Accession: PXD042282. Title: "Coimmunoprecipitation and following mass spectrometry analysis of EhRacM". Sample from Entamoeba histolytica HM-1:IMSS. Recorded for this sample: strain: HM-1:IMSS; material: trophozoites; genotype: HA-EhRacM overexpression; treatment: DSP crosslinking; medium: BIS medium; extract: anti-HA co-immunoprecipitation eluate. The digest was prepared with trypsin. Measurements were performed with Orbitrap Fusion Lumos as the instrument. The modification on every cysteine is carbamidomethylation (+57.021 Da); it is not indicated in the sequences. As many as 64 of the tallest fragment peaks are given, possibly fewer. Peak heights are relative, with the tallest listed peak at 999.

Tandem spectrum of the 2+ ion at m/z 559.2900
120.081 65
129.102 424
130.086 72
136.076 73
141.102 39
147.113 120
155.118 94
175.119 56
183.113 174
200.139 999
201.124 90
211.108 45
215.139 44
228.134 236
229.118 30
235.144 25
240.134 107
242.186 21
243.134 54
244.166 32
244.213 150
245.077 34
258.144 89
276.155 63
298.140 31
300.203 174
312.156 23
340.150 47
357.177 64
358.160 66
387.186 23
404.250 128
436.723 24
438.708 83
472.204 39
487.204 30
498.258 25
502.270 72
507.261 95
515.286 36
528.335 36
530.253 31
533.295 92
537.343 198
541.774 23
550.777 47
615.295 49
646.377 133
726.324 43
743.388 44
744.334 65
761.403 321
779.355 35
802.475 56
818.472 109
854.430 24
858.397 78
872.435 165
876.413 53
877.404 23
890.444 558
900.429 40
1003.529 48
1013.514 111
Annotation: 147.113 y1 +K, 276.155 y2 +E, 404.250 y3 +K, 533.295 y4 +E, 646.377 y5 +I, 761.403 y6 +D, 890.444 y7 +E, 1003.529 y8 +L, 502.270 y8(2+), 228.134 b2 +NL, 357.177 b3 +E, 472.204 b4 +D, 129.102 y1-H2O, 130.086 y1-NH3, 258.144 y2-H2O, 515.286 y4-H2O, 743.388 y6-H2O, 872.435 y7-H2O, 436.723 y7-H2O(2+), 211.108 b2-NH3, 340.150 b3-NH3, 200.139 a2, 550.777 precursor-NH3(2+), 201.124 int(DI-CO), 215.139 int(LE-CO), 229.118 int(DI), 243.134 int(LE), 245.077 int(ED), 358.160 int(LED), 387.186 int(EKE), 487.204 int(EDIE)
Best candidate: NLEDIEKEK
Certainty: near certain, 99%
Modified residues: none | Calculated mass: 1116.5663 Da | Error: -0.7 ppm | Share of listed intensity explained: 65% | Backbone bonds with an ion: 8 of 8 | Protein match: Cortexillin II, putative (EHI_103430, C4LVI7) | Residues: 460-468 | Protein's organism: Entamoeba histolytica